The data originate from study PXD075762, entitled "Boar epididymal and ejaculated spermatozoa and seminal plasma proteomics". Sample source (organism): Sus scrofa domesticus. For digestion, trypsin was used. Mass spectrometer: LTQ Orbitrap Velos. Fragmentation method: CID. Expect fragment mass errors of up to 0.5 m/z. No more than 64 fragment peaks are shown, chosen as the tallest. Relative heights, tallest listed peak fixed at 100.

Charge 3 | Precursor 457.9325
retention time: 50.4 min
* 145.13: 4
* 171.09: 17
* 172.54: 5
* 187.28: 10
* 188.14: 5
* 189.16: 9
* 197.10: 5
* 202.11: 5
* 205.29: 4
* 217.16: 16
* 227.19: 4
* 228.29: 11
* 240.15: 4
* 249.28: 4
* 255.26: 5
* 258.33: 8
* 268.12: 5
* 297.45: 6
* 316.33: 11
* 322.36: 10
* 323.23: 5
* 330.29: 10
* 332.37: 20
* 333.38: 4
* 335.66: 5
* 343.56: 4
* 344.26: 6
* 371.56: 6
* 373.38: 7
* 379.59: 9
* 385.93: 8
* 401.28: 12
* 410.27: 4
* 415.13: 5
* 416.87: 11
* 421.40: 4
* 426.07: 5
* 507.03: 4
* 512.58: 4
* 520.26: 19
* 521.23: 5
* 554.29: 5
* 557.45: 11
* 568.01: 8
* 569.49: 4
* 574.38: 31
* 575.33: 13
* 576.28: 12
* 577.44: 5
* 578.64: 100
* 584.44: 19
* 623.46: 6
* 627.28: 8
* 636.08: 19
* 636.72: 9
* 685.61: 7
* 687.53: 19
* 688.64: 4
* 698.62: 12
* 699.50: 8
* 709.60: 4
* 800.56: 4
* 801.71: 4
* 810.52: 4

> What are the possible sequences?
TDVQKLLEIGQK
ID confidence: 99%
Lower-ranked matches: none

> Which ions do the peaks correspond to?
189.16 [a2], 217.16 [b2], 258.33 [y2-NH3], 316.33 [b3], 332.37 [y3], 557.45 [y5-NH3], 574.38 [y5], 575.33 [y5 13C], 578.64 [y10++], 636.08 [y11++], 685.61 [b6], 687.53 [y6], 688.64 [y6 13C], 800.56 [y7]

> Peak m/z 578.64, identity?
Assignment for m/z 578.64: y10++, i.e. the last 10 residues (VQKLLEIGQK), charge 2+.

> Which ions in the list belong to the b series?
b2, b3 and b6.

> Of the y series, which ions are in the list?
y3, y5, y6, y7, y10 and y11.